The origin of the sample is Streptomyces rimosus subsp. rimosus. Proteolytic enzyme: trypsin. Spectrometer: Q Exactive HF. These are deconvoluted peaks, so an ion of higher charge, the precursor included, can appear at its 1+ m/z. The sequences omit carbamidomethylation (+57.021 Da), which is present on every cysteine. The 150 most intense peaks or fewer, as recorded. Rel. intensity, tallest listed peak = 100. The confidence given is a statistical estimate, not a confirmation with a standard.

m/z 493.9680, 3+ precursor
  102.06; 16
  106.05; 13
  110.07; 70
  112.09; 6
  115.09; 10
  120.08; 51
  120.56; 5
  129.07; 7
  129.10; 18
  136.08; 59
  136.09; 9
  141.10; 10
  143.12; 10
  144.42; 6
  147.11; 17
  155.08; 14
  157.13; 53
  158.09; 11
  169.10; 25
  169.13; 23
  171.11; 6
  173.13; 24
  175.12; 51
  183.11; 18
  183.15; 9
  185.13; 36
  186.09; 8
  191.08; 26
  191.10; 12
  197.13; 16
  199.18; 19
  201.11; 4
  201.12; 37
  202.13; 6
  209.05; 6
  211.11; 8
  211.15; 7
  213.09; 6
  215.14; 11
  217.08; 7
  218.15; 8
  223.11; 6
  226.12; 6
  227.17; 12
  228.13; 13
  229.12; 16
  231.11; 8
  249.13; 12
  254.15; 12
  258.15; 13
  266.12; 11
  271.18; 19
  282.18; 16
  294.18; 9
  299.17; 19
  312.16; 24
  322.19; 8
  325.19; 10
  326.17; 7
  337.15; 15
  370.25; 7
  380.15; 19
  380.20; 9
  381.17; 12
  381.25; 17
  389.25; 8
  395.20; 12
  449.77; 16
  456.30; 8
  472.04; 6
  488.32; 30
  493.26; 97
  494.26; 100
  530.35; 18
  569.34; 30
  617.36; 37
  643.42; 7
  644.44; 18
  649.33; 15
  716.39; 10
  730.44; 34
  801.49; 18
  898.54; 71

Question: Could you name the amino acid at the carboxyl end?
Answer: Residue: arginine (R).

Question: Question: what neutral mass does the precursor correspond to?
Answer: From (m/z − 1.00728) × 3 we get 1478.882 Da.

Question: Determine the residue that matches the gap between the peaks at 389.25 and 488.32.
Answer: Peak-to-peak difference 99.07; matches valine (V), residue mass 99.07.

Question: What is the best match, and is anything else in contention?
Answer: ALVAGGLPAIEVTLR
Confidence: very high, 99%

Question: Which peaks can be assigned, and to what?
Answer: 102.06 (immonium E), 112.09 (immonium R-NH3), 157.13 (a2), 158.09 (y1-NH3), 175.12 (y1), 185.13 (b2), 186.09 (internal-AGG), 228.13 (internal-VAG), 271.18 (y2-NH3), 282.18 (internal-LPA), 299.17 (internal-AGGL), 325.19 (internal-GGLP), 389.25 (y3), 449.77 (y8 2+), 488.32 (y4), 617.36 (y5), 730.44 (y6), 801.49 (y7), 898.54 (y8)

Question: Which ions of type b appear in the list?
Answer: b2.

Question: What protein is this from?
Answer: 2-dehydro-3-deoxy-phosphogluconate aldolase (eda, A0ABY3Z8S6), residues 49 to 63.